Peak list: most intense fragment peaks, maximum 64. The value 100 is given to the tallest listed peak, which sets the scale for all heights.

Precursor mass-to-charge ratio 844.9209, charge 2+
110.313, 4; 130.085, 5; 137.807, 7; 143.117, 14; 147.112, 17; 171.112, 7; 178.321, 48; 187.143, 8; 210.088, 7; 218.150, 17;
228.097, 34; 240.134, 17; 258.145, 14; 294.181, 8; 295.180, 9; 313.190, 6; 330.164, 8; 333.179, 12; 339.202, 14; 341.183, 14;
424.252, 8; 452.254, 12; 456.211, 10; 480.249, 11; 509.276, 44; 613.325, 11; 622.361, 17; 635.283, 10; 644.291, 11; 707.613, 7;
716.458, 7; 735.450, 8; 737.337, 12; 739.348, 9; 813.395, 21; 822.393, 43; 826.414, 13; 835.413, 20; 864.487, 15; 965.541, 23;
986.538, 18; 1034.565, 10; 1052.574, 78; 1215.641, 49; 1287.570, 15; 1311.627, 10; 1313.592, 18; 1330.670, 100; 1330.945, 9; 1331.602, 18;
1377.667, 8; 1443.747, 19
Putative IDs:
1) GSTIDYSTELIGSAFK - 99%
Chemical formula: C75H117N17O27 | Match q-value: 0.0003
Peak identities:
* 130.085 = y1-17
* 143.117 = internal IG-28
* 147.112 = y1
* 171.112 = internal IG
* 228.097 = b3-18
* 240.134 = internal IGS-18
* 258.145 = internal IGS
* 294.181 = y2
* 341.183 = b4-18
* 452.254 = y4
* 456.211 = b5-18
* 509.276 = y5
* 622.361 = y6
* 735.450 = y7
* 864.487 = y8
* 965.541 = y9
* 1034.565 = y10-18
* 1052.574 = y10
* 1215.641 = y11
* 1330.670 = y12
* 1377.667 = b14-18
* 1443.747 = y13

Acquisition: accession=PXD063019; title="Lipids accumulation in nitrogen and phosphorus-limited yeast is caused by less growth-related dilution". The study covers Yarrowia lipolytica and Rhodotorula toruloides. The sample: strain: IFO0880; material: cells; method: label-free data-dependent acquisition, Orbitrap Fusion Lumos. Peptides were generated by digestion with trypsin. Fragmentation: HCD.